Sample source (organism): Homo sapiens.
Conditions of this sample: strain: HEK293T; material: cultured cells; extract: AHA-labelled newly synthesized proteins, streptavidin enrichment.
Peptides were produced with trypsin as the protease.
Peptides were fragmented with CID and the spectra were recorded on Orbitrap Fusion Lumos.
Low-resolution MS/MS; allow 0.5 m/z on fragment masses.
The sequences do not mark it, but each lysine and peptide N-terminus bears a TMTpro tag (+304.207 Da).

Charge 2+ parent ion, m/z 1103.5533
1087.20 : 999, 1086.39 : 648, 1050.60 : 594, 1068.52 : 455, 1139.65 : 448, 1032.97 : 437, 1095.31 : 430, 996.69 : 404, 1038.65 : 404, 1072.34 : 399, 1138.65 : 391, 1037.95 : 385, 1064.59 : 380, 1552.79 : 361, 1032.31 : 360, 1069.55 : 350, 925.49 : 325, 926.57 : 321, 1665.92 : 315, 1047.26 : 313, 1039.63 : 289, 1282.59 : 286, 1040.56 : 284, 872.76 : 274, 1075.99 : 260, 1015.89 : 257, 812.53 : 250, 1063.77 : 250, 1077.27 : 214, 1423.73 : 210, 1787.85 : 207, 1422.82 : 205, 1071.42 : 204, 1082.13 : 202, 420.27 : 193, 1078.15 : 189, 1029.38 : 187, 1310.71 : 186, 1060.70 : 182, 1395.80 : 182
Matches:
* DYTQINVGNLELSANHN (0.85)
Mods: only the fixed ones
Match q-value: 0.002
Protein match: Probable ATP-dependent RNA helicase DDX17 (DDX17, Q92841)
Precursor neutral mass: 2205.092 Da
Termini: one end was not made by the enzyme
Stretches of unproven order: Y2-I5, N6-V7, G8-L10, E11-N17
Peaks accounted for:
1087.20 : 999 ?, 1086.39 : 648 ?, 1050.60 : 594 ?, 1068.52 : 455 y10, 1139.65 : 448 ?, 1032.97 : 437 ?, 1095.31 : 430 ?, 996.69 : 404 ?, 1038.65 : 404 ?, 1072.34 : 399 ?, 1138.65 : 391 b7, 1037.95 : 385 ?, 1064.59 : 380 ?, 1552.79 : 361 ?, 1032.31 : 360 ?, 1069.55 : 350 y10 M+1, 925.49 : 325 b5, 926.57 : 321 ?, 1665.92 : 315 ?, 1047.26 : 313 ?, 1039.63 : 289 ?, 1282.59 : 286 ?, 1040.56 : 284 ?, 872.76 : 274 ?, 1075.99 : 260 ?, 1015.89 : 257 ?, 812.53 : 250 b4 or y15^2, 1063.77 : 250 ?, 1077.27 : 214 ?, 1423.73 : 210 b10 M+1, 1787.85 : 207 ?, 1422.82 : 205 b10, 1071.42 : 204 ?, 1082.13 : 202 ?, 420.27 : 193 b1, 1078.15 : 189 ?, 1029.38 : 187 ?, 1310.71 : 186 ?, 1060.70 : 182 ?, 1395.80 : 182 ?